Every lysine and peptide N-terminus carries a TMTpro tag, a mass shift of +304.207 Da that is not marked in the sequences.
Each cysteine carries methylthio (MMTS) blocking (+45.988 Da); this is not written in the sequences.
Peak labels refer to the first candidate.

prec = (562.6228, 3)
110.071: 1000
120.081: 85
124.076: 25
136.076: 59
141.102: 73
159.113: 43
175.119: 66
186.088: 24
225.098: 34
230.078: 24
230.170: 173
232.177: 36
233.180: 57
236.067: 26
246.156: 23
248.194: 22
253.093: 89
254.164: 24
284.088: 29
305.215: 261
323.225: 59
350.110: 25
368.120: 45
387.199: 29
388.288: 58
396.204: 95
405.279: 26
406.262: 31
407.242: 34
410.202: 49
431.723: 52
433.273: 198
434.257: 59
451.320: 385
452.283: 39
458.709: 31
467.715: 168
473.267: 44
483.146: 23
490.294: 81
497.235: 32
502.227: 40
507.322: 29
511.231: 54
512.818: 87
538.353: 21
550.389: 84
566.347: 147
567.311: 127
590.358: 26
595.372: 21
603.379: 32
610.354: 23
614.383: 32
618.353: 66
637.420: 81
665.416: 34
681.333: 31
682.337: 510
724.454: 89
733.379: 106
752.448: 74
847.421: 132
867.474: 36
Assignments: 110.071 Imm-H; 120.081 Imm-F; 225.098 int. DH-CO; 253.093 int. DH; 305.215 tag ion; 368.120 int. DDH; 410.202 b4++; 451.320 y1; 452.283 b1; 458.709 b5-H2O++; 467.715 b5++; 483.146 int. DDHD; 502.227 b6-H2O++; 511.231 b6++; 566.347 y2; 567.311 b2; 665.416 y3; 682.337 b3; 752.448 y4; 867.474 y5
Suggested sequence: FDDHDSVDK
Chance of being right: 99%
Molecular formula: C61[13C]14H114N14[15N]4O25
Matched intensity: 58%
Cleavages seen: 8 of 8
Precursor neutral mass: 1684.847 Da
Order not shown by the fragments: none

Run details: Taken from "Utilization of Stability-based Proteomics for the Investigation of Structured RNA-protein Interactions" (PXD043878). The sample analysed here came from Homo sapiens. Sample details: strain: LNCaP; material: nuclear lysate. The peptides result from digestion with trypsin. Fragmentation was carried out by HCD, with Orbitrap Exploris 480 as the instrument.